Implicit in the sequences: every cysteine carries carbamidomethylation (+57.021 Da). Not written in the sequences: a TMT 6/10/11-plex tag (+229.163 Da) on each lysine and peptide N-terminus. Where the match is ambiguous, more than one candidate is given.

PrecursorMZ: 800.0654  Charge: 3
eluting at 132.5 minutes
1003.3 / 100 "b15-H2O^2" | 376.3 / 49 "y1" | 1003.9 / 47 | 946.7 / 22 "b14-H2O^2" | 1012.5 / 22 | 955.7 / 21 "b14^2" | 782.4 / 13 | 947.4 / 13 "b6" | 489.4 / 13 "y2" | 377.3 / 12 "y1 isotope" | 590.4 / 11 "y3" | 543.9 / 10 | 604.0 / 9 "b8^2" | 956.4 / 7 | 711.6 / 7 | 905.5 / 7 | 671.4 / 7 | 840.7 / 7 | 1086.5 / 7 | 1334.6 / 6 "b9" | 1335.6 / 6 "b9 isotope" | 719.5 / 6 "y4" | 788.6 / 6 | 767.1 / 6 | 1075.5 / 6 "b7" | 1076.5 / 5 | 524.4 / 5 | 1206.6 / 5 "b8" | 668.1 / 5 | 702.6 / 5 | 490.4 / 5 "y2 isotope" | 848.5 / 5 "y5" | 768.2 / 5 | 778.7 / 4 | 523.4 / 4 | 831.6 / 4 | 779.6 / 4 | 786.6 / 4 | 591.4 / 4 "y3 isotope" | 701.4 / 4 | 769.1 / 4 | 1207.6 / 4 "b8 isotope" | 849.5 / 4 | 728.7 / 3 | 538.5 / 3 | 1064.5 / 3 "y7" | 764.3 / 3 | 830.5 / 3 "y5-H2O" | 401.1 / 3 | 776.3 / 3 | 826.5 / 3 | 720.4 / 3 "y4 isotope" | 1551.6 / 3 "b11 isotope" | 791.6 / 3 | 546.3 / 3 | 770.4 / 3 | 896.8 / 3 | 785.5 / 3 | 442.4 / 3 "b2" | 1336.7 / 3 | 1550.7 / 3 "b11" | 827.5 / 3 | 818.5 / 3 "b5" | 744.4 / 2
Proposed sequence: IVDTCEQMQSEEETIK 0.99
PTMs: only the fixed ones
Error: -2.7 ppm
Explained intensity: 57%
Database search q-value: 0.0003

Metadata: Sample source (organism): Mus musculus. Cleavage enzyme: trypsin. For these measurements the instrument was Orbitrap Fusion Lumos and fragmentation was done by CID. MS2 resolution: low (0.5 m/z tolerance).